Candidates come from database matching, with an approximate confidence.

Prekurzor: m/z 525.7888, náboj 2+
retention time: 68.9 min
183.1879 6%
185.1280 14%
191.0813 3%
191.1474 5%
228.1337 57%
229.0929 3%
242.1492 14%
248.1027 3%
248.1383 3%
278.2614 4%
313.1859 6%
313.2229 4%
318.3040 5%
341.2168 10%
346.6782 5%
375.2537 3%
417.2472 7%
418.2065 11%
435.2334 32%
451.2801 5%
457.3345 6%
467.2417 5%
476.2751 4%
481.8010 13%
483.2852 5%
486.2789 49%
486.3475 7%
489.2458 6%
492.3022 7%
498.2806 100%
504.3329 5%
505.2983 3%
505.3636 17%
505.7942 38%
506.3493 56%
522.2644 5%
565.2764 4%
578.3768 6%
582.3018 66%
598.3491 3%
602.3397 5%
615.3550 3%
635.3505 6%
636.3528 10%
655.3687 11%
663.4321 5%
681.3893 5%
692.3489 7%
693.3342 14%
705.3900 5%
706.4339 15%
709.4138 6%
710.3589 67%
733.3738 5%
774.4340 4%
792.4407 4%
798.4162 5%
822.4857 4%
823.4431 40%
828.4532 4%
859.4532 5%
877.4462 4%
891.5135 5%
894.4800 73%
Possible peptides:
* [Carbamyl]-IALQFPYR | 99%
Molecular formula: C50H75N13O12
Calculated mass: 1049.5658 Da
Precursor mass error: -2.6 ppm
Matched intensity: 45%
From protein: Lysine-specific histone demethylase 2 (KDM1B, Q8NB78)
Precursor neutral mass: 1049.563 Da
Order not fixed by the main ion series: P6-R8
Peak assignments: [(435.2334, "y3"), (582.3018, "y4"), (710.3589, "y5"), (823.4431, "y6"), (894.4800, "y7"), (228.1337, "b2"), (341.2168, "b3"), (418.2065, "y3-NH3"), (565.2764, "y4-NH3"), (693.3342, "y5-NH3"), (877.4462, "y7-NH3"), (313.2229, "a3"), (185.1280, "int(AL)"), (242.1492, "int(LQ)"), (313.1859, "int(ALQ)")]

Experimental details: Sample from Homo sapiens. The sample: strain: BT-474; material: cultured breast cancer cells; extract: full proteome, hydrophilic strong anion exchange fractionation; fraction: 3. Proteolysis: trypsin. Ions fragmented via HCD.